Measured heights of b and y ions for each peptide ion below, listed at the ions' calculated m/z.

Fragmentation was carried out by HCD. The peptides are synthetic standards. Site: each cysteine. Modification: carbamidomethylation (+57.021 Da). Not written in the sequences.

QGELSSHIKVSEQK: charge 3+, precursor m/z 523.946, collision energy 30
147.113 47 y1
186.087 4 b2
275.171 17 y2
416.250 4 y7++
484.780 15 y8++
491.246 15 y4
515.246 13 b5
528.296 37 y9++
571.812 100 y10++
590.314 16 y5
628.354 37 y11++
648.333 9 b12++
692.875 19 y12++
718.409 20 y6
721.386 27 y13++
831.493 13 y7

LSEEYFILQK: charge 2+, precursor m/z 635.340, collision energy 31
147.113 26 y1
201.123 63 b2
275.171 43 y2
330.166 8 b3
388.255 96 y3
406.239 4 y6++
459.209 14 b4
501.340 61 y4
622.272 5 b5
648.408 82 y5
769.340 15 b6
811.471 96 y6
882.424 7 b7
940.514 74 y7
1069.556 77 y8
1156.589 100 y9

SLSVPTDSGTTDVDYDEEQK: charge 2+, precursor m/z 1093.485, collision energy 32
147.113 5 y1
201.123 64 b2
275.171 13 y2
288.155 75 b3
387.224 3 b4
404.214 8 y3
533.257 27 y4
648.284 25 y5
811.347 48 y6
900.376 97 y16++
926.374 55 y7
949.911 8 y17++
1025.442 39 y8
1140.469 30 y9
1241.517 36 y10
1342.564 19 y11
1399.586 28 y12
1486.618 33 y13
1601.645 23 y14
1702.693 17 y15
1799.745 100 y16

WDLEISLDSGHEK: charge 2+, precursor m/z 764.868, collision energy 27
147.113 4 y1
276.155 5 y2
302.114 55 b2
413.214 3 y3
415.198 27 b3
470.236 6 y4
493.251 4 y9++
544.240 38 b4
557.268 21 y5
557.772 3 y10++
614.314 23 y11++
657.324 12 b5
671.828 9 y12++
672.295 25 y6
744.356 3 b6
785.379 21 y7
857.440 1 b7
872.411 100 y8
972.467 1 b8
985.495 59 y9
1114.537 40 y10
1227.622 27 y11
1253.580 2 b11
1342.649 13 y12
1382.622 1 b12

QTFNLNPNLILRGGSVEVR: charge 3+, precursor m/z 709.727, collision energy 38
175.119 34 y1
202.119 11 y3++
230.114 12 b2
274.187 84 y2
377.182 3 b3
403.230 1 y3
430.241 1 y8++
486.783 5 y9++
491.225 1 b4
502.298 1 y4
543.325 6 y10++
589.330 1 y5
599.867 7 y11++
646.352 3 y6
656.888 5 y12++
703.373 21 y7
705.415 100 y13++
762.436 56 y14++
813.442 1 b15++
818.978 28 y15++
859.474 4 y8
876.000 34 y16++
949.534 41 y17++
1000.058 7 y18++

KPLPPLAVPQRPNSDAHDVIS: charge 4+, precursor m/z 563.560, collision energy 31
106.050 3 y1
110.071 8 immonium H
218.650 2 b4++
219.134 4 y2
226.155 1 b2
267.176 10 b5++
323.718 2 b6++
339.239 10 b3
359.237 11 b7++
408.771 6 b8++
436.292 25 b4
479.236 5 y13+++
533.345 2 b5
607.004 1 b17+++
641.325 3 y6
645.346 18 b18+++
646.429 26 b6
669.823 1 y12++
678.369 4 b19+++
717.466 100 b7
718.350 70 y13++
767.884 5 y14++
803.403 5 y15++
805.954 1 b15++
816.534 12 b8
841.473 1 b16++
1054.480 1 y10

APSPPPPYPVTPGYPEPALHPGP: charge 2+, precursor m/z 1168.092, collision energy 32
116.071 10 y1
169.097 19 b2
173.092 11 y2
256.129 11 b3
270.145 59 y3
353.182 22 b4
407.204 29 y4
450.235 17 b5
520.288 5 y5
547.287 8 b6
688.378 22 y7
807.404 11 b8
914.473 21 y9
943.478 74 y18++
992.004 62 y19++
1003.525 8 b10
1033.523 8 b20++
1040.531 100 y20++
1084.047 7 y21++
1104.572 11 b11
1134.558 7 y11
1231.611 33 y12
1332.658 13 y13
1421.710 6 b14
1431.727 5 y14
1528.779 33 y15
1788.896 12 y17
1885.948 18 y18
1983.001 11 y19

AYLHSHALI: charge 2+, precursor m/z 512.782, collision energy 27
132.102 9 y1
235.108 23 b2
245.186 21 y2
316.223 1 y3
339.190 6 y6++
348.192 3 b3
355.174 28 b6++
390.693 100 b7++
395.732 15 y7++
447.235 57 b8++
453.282 4 y4
477.264 7 y8++
485.251 5 b4
540.314 9 y5
572.283 4 b5
677.373 24 y6
709.342 16 b6
780.379 54 b7
790.457 20 y7
893.463 13 b8
953.520 1 y8

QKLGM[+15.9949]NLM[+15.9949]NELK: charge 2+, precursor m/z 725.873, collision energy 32
147.113 100 y1
257.161 15 b2
260.197 64 y2
370.245 35 b3
389.239 17 y3
503.282 19 y4
661.844 40 y11++
1081.502 69 y9
1194.586 48 y10

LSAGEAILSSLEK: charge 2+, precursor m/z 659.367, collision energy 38
147.113 41 y1
201.123 100 b2
272.160 7 b3
276.155 26 y2
329.182 7 b4
389.239 17 y3
458.225 7 b5
476.271 42 y4
529.262 13 b6
563.304 76 y5
642.346 11 b7
676.388 93 y6
789.472 51 y7
860.509 49 y8
989.551 9 y9
1046.573 38 y10
1117.610 22 y11
1204.642 26 y12

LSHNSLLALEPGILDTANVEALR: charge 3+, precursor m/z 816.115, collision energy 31
175.119 35 y1
201.123 28 b2
294.179 14 y5++
351.201 17 y6++
359.240 16 y3
452.225 18 b4
488.283 15 y4
539.257 20 b5
587.351 14 y5
616.835 9 b12++
652.341 20 b6
684.878 83 y13++
701.394 38 y6
765.425 49 b7
772.431 98 y7
836.462 75 b8
873.475 59 b17++
873.479 59 y8
949.547 33 b9
988.506 100 y9
1055.081 13 y20++
1078.589 65 b10
1101.590 74 y10
1271.695 17 y12
1368.748 40 y13

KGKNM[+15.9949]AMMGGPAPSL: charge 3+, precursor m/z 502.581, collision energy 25
132.102 20 y1
219.134 6 y2
316.187 33 y3
511.733 9 b10++
560.259 3 b11++
595.778 100 b12++
644.304 6 b13++
687.820 30 b14++
1022.458 2 b10